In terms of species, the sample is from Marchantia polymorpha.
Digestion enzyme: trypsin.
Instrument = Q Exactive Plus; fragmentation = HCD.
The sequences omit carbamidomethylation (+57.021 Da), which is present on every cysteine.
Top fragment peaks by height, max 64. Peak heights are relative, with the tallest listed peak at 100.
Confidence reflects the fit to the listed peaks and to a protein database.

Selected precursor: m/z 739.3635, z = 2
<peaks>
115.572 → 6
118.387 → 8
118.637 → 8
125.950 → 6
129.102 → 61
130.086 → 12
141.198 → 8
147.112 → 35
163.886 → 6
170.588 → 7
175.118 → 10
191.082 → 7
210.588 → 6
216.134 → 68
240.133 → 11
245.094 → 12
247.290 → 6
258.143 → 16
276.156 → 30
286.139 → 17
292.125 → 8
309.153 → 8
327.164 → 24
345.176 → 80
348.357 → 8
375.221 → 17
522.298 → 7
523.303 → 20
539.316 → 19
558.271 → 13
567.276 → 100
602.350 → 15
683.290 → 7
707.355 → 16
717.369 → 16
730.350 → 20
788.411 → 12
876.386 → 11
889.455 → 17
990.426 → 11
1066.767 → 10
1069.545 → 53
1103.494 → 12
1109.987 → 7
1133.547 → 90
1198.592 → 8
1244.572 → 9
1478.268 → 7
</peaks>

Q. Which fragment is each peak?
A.
m/z 147.112: y1 +K
m/z 276.156: y2 +E
m/z 375.221: y3 +V
m/z 602.350: y5 +NI
m/z 717.369: y6 +D
m/z 788.411: y7 +A
m/z 889.455: y8 +T
m/z 1133.547: y10 +PM[Oxidation]
m/z 567.276: y10++
m/z 216.134: b2 +SK
m/z 345.176: b3 +E
m/z 876.386: b8
m/z 990.426: b9 +N
m/z 1103.494: b10 +I
m/z 129.102: y1-H2O
m/z 130.086: y1-NH3
m/z 258.143: y2-H2O
m/z 1069.545: y10-CH4SO
m/z 558.271: y10-H2O++
m/z 1198.592: y11-CH4SO
m/z 1244.572: y11-H2O
m/z 327.164: b3-H2O
m/z 730.350: p-H2O++
m/z 245.094: PM[Oxidation] internal

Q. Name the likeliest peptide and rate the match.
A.
* SKEPM[Oxidation]TADNIVEK [99%]